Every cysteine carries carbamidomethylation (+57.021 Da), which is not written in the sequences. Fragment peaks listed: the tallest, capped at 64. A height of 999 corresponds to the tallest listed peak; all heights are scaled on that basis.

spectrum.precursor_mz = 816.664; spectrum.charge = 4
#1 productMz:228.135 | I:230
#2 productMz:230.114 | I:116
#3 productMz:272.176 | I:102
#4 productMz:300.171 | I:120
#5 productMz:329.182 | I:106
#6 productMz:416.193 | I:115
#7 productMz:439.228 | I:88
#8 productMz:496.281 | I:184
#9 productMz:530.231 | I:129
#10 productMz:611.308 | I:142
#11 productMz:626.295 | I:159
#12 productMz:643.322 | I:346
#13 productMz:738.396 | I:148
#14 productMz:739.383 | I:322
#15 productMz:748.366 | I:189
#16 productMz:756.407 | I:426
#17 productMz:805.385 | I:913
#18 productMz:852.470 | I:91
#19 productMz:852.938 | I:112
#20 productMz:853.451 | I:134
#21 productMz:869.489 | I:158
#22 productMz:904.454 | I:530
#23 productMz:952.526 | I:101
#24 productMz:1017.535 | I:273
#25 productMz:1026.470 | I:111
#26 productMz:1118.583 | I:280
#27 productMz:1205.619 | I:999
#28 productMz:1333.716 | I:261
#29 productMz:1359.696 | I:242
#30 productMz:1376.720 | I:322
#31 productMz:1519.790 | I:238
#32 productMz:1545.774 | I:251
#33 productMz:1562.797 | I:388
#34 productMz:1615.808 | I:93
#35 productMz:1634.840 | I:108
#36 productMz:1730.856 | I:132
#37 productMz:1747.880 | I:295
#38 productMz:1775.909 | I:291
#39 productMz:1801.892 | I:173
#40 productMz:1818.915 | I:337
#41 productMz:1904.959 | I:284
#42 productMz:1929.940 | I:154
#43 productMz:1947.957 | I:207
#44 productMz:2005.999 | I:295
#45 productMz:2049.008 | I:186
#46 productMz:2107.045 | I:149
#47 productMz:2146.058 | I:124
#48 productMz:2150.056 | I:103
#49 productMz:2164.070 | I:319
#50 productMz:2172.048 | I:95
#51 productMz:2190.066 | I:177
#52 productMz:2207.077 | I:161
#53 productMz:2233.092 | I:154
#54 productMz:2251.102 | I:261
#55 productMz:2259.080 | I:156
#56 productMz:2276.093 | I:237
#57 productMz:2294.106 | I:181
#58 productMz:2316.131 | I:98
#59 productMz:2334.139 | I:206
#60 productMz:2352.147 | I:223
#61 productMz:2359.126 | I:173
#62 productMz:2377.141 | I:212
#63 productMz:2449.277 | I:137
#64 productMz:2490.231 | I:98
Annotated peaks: y11 = 1205.619; y7 = 805.385; y8 = 904.454; b6 = 756.407; y13 = 1562.797; b5 = 643.322; y16 = 1818.915; b6-NH3 = 739.383; y12 = 1376.720; y15 = 1747.880; y10 = 1118.583; y9 = 1017.535; y13-NH3 = 1545.774; y12-NH3 = 1359.696; y21-H2O = 2276.093; b2 = 228.135; y22-H2O = 2377.141; y17 = 1947.957; y6 = 748.366; y18 = 2049.008; y4 = 496.281; y21 = 2294.106; y20-NH3 = 2190.066; y16-NH3 = 1801.892; y20 = 2207.077; b5-NH3 = 626.295; b7 = 869.489; y17-H2O = 1929.940; b6-H2O = 738.396; y5 = 611.308; y15-NH3 = 1730.856; b19 = 2146.058; int(WL) = 300.171; int(TQ) = 230.114; int(TQW) = 416.193; b3 = 329.182; y19 = 2150.056; int(WL-CO) = 272.176; b8-H2O = 952.526; y23-H2O = 2490.231; b7-NH3 = 852.470; b4-H2O = 439.228
Proposed sequence: INTQWLLTSGTTEANAWK(carb)STLVGHDTFTK [0.75]
Neutral mass: 3262.627 Da

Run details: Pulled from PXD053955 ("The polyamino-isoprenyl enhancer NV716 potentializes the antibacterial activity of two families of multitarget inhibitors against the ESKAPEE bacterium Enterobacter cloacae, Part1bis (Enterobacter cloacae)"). Species of origin: Enterobacter cloacae. enzyme=trypsin. Tandem mass spectra were obtained on Q Exactive Plus. Where isotope peaks gave a fragment's charge, it was converted to its singly charged m/z.